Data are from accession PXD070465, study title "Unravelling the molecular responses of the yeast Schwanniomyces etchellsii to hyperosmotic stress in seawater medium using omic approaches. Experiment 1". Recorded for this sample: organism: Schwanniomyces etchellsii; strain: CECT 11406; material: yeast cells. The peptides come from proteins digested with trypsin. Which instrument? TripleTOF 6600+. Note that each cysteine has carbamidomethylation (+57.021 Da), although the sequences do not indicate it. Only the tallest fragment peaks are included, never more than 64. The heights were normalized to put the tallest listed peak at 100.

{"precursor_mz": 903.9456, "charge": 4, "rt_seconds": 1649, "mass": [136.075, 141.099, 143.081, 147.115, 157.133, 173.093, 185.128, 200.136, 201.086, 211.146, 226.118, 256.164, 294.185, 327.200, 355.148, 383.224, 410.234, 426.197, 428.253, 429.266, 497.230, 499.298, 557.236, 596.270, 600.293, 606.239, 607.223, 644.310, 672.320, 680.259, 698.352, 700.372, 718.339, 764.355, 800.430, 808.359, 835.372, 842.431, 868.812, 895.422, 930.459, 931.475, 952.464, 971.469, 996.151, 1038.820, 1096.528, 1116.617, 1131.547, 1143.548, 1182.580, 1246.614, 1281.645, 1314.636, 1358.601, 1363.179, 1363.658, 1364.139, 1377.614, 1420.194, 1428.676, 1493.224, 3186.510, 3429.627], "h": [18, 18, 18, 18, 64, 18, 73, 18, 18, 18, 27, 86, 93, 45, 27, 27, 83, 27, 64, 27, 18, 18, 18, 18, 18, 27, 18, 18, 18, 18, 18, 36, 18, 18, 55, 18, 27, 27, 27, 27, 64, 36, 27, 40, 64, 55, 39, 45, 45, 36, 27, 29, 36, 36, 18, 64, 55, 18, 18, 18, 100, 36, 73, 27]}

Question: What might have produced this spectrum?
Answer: LAAATAEMEYAQTGAHDKIIVNDDLEKAYGEFK [99%]

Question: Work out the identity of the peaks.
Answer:
y12 1428.676
y2 294.185
b3 256.164
b5-H2O 410.234
b2 185.128
a2 157.133
b5 428.253
y24²⁺ 1363.179
y27³⁺ 1038.820
b4 327.200
y8 971.469
y31³⁺ 1143.548
y23²⁺ 1281.645
y11 1314.636
y26²⁺ 1493.224
y7 842.431
y10-NH3 1182.580
imm. Y 136.075
internal AA 143.081
y1 147.115
internal AT 173.093
internal AE 201.086
y10²⁺ 600.293
y13²⁺ 764.355

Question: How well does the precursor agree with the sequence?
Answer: Calc. m/z 903.9436, error +2.2 ppm.